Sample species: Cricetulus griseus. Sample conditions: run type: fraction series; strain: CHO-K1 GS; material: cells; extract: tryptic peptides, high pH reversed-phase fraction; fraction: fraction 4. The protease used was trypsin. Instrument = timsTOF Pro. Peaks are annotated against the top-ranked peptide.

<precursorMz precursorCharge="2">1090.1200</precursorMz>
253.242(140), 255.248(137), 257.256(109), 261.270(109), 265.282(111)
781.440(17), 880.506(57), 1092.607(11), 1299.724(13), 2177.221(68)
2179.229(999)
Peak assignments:
- 1299.724: y8
- 781.440: b4
- 880.506: b5
- 2179.229: p
Match: [+304.2071]-TDLFVPYFEAIQK[+304.2071]
Probability correct: 0.60
Not ruled out: n/a
Observed mass: 2178.225 Da